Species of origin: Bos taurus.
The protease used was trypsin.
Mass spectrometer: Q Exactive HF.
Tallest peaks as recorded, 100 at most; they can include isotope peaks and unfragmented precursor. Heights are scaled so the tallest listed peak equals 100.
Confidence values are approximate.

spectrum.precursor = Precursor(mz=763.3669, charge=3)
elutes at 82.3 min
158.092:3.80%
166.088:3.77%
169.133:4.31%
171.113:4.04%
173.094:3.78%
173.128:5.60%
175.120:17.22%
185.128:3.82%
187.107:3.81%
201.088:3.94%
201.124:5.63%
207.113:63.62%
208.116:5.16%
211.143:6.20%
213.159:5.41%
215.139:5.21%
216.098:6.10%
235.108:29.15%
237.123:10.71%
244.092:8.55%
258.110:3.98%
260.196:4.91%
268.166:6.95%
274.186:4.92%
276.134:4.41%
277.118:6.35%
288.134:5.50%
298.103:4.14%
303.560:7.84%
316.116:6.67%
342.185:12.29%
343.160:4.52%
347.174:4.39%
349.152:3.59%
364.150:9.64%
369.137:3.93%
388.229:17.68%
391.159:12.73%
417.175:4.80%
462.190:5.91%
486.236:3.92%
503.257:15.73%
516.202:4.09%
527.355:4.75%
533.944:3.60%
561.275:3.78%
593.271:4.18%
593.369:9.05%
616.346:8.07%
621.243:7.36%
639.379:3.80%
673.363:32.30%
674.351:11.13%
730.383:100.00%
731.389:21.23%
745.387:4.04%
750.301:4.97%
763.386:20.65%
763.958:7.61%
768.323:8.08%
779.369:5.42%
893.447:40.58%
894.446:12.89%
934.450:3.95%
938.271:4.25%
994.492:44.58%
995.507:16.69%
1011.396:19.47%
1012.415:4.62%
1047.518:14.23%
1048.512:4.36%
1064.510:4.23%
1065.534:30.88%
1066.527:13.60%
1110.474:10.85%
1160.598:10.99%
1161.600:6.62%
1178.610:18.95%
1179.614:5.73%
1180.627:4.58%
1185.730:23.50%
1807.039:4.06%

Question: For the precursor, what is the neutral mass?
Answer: 2287.079 Da [(m/z − 1.00728) × 3].

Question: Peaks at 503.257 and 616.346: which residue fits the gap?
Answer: The match is leucine or isoleucine (L/I): gap 113.089, residue mass 113.084.

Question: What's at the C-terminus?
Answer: Arginine, written R.

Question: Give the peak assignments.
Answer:
| m/z | ion |
|---|---|
| 175.120 | y1 |
| 274.186 | y2 |
| 388.229 | y3 |
| 503.257 | y4 |
| 616.346 | y5 |
| 673.363 | y6 |
| 730.383 | y7 |
| 893.447 | y8 |
| 994.492 | y9 |
| 1065.534 | y10 |
| 1178.610 | y11 |
| 235.108 | b2 |
| 364.150 | b3 |
| 621.243 | b6 |
| 768.323 | b7 |
| 1011.396 | b9 |
| 1110.474 | b10 |
| 158.092 | y1-NH3 |
| 486.236 | y4-NH3 |
| 1047.518 | y10-H2O |
| 1160.598 | y11-H2O |
| 417.175 | b4-H2O |
| 750.301 | b7-H2O |
| 207.113 | a2 |
| 171.113 | int(GL) |
| 173.094 | int(AT) |
| 185.128 | int(LA) |
| 201.088 | int(EA) |
| 213.159 | int(VL) |
| 216.098 | int(QD-CO) |
| 244.092 | int(QD) |
| 258.110 | int(ADA) |
| 276.134 | int(FQ) |
| 277.118 | int(FE) |
| 298.103 | int(EAD-H2O) |
| 316.116 | int(EAD) |
| 343.160 | int(QDV) |
| 347.174 | int(AFQ) |
| 391.159 | int(FQD) |
| 208.116 | a2 M+1 |
| 731.389 | y7 M+1 |
| 894.446 | y8 M+1 |
| 1161.600 | y11-H2O M+1 |
| 1179.614 | y11 M+1 |
| 1180.627 | y11 M+2 |

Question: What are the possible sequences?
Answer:
- SFEADAFQDVLATYGGLDNVR (99%)

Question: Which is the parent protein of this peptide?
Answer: N-acetylglucosamine-6-phosphate deacetylase (AMDHD2, A7MBC0), residues 162 to 182.

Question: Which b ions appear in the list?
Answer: b2, b3, b6, b7, b9 and b10.

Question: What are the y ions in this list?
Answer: y1, y2, y3, y4, y5, y6, y7, y8, y9, y10 and y11.